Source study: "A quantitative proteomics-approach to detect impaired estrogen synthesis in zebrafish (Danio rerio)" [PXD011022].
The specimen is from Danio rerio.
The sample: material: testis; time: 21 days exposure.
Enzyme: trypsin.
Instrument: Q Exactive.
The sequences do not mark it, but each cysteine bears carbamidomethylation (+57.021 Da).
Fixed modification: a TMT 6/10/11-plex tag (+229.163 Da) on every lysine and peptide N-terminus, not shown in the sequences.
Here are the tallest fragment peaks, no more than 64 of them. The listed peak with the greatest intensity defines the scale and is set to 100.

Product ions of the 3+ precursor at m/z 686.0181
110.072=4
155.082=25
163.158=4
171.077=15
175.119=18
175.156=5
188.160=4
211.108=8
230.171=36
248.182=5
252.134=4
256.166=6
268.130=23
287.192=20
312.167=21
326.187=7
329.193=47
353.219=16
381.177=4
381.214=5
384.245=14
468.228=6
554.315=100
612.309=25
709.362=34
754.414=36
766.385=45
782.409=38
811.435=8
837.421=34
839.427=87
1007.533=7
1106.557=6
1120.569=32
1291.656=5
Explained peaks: 175.12 [y1+]; 329.19 [y3+]; 612.31 [y6+]; 709.36 [y7+]; 766.39 [y8+]; 837.42 [y9+]; 1007.53 [y11+]; 1120.57 [y12+]; 287.19 [b1+]; 384.25 [b2+]; 554.32 [b4+]; 782.41 [b6+]; 839.43 [b7+]; 1106.56 [b10+]; 312.17 [y3-NH3+]; 754.41 [a6+]; 811.44 [a7+]; 155.08 [int GP]; 171.08 [int P[Oxidation]G]; 211.11 [int PP[Oxidation]]; 252.13 [int GPP]; 268.13 [int PP[Oxidation]G]; 381.18 [int PPGE]; 381.21 [int PP[Oxidation]GL]; 230.17 [intact tag]
Candidate: GPP[Oxidation]GPMGPP[Oxidation]GLAGPPGEPGR (70%)
Observed mass: 2055.032 Da